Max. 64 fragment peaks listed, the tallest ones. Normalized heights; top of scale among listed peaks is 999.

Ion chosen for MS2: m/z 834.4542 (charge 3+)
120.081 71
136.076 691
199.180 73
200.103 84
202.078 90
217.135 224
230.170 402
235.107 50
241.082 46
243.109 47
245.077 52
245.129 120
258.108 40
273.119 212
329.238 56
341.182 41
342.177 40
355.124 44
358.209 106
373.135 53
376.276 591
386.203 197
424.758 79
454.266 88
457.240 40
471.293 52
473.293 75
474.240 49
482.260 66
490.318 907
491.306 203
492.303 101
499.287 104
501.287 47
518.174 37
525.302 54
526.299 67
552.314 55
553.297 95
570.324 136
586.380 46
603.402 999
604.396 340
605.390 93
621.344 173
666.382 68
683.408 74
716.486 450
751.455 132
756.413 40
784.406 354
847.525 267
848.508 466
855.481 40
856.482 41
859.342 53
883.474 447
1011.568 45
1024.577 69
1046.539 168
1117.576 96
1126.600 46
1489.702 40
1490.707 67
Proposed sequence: TGNLIAIQNVTDEDGLMIINK(+229.16) (99%)
Theoretical neutral mass: 2500.3410 Da
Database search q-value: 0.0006
Interpreted peaks: 217.14 [int LM-28]; 230.17 [intact tag]; 243.11 [int QN]; 245.08 [int DE]; 245.13 [int LM]; 273.12 [b3]; 342.18 [int QNV]; 358.21 [a4]; 376.28 [y1]; 386.20 [b4]; 471.29 [a5]; 473.29 [y2-17]; 482.26 [b5-17]; 490.32 [y2]; 499.29 [b5]; 552.31 [b6-18]; 553.30 [b6-17]; 570.32 [b6]; 586.38 [y3-17]; 603.40 [y3]; 666.38 [b7-17]; 683.41 [b7]; 716.49 [y4]; 847.53 [y5]; 1024.58 [b10]

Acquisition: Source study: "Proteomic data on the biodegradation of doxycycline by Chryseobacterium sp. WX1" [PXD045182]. Species sampled: Chryseobacterium sp. P567. The sample: strain: WX1; material: cells; time: 24 h; medium: doxycycline degradation medium. Enzyme used for proteolysis: trypsin. MS instrument: Orbitrap Exploris 480 | fragmentation: HCD.